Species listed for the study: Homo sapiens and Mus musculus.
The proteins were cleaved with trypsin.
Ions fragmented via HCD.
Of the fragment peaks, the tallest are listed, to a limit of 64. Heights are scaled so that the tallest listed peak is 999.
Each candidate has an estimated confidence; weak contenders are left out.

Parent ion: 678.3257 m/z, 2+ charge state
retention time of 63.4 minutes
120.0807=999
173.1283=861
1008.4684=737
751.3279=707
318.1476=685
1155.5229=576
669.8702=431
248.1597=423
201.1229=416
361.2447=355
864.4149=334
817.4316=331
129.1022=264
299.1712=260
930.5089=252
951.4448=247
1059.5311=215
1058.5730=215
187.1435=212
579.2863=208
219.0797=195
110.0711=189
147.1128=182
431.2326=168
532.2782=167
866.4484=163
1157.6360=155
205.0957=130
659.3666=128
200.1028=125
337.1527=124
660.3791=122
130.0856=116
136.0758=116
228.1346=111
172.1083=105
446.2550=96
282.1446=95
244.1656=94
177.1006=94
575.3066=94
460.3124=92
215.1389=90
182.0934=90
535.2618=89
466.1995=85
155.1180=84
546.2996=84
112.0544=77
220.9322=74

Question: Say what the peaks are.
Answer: 120.0807: imm(F) | 129.1022: y_1-H2O | 130.0856: y_1-NH3 | 147.1128: y_1 | 173.1283: a_2 | 177.1006: int FG-CO | 201.1229: b_2 | 205.0957: int FG | 337.1527: y_3 | 466.1995: y_4 | 579.2863: y_5 | 751.3279: y_7 | 864.4149: y_8 | 951.4448: y_9 | 1008.4684: y_10 | 1155.5229: y_11

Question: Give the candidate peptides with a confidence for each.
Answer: SLFGSIGDIESCK (0.99)

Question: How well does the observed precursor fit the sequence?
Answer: The m/z should be 678.3292 in theory, so the error is -5.2 ppm.